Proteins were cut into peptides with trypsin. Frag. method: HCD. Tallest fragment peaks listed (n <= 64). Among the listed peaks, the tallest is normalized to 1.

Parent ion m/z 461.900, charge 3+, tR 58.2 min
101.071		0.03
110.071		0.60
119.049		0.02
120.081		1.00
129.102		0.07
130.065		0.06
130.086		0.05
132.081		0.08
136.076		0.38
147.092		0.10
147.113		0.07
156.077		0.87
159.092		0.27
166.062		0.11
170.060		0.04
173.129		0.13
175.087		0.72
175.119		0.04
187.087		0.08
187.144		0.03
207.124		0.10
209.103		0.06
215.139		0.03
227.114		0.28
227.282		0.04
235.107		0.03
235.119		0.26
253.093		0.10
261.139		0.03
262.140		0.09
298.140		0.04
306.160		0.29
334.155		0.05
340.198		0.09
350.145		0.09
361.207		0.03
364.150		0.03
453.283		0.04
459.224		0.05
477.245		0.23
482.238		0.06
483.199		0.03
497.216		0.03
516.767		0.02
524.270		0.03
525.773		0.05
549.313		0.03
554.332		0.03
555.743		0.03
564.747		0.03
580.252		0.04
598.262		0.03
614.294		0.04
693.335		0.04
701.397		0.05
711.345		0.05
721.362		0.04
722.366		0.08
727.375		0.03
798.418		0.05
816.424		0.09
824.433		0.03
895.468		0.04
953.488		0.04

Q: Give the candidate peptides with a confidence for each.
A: FWPHDFTLLAH
Posterior probability: 99%
Also possible: n/a

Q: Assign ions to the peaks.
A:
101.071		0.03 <?>
110.071		0.60 <immonium H>
119.049		0.02 <?>
120.081		1.00 <immonium F>
129.102		0.07 <?>
130.065		0.06 <?>
130.086		0.05 <?>
132.081		0.08 <?>
136.076		0.38 <?>
147.092		0.10 <?>
147.113		0.07 <?>
156.077		0.87 <y1>
159.092		0.27 <immonium W>
166.062		0.11 <?>
170.060		0.04 <?>
173.129		0.13 <?>
175.087		0.72 <?>
175.119		0.04 <?>
187.087		0.08 <?>
187.144		0.03 <TL-CO internal>
207.124		0.10 <PH-CO internal>
209.103		0.06 <y2-H2O>
215.139		0.03 <TL internal>
227.114		0.28 <y2>
227.282		0.04 <?>
235.107		0.03 <?>
235.119		0.26 <PH internal>
253.093		0.10 <HD internal>
261.139		0.03 <?>
262.140		0.09 <?>
298.140		0.04 <?>
306.160		0.29 <a2>
334.155		0.05 <b2>
340.198		0.09 <y3>
350.145		0.09 <PHD internal>
361.207		0.03 <?>
364.150		0.03 <DFT internal>
453.283		0.04 <y4>
459.224		0.05 <?>
477.245		0.23 <y8^2+>
482.238		0.06 <?>
483.199		0.03 <?>
497.216		0.03 <PHDF internal>
516.767		0.02 <y9-H2O^2+>
524.270		0.03 <?>
525.773		0.05 <y9^2+>
549.313		0.03 <?>
554.332		0.03 <y5>
555.743		0.03 <?>
564.747		0.03 <?>
580.252		0.04 <?>
598.262		0.03 <PHDFT internal>
614.294		0.04 <?>
693.335		0.04 <?>
701.397		0.05 <y6>
711.345		0.05 <PHDFTL internal>
721.362		0.04 <?>
722.366		0.08 <?>
727.375		0.03 <?>
798.418		0.05 <y7-H2O>
816.424		0.09 <y7>
824.433		0.03 <?>
895.468		0.04 <?>
953.488		0.04 <y8>

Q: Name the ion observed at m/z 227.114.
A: The ion y2 accounts for m/z 227.114: the last 2 residues (AH), charge 1+.

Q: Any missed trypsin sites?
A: Zero missed sites.

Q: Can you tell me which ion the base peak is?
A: m/z 120.081 is assigned as immonium F, that is, the immonium ion of phenylalanine.

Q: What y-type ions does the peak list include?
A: y1, y2, y3, y4, y5, y6, y7, y8 and y9.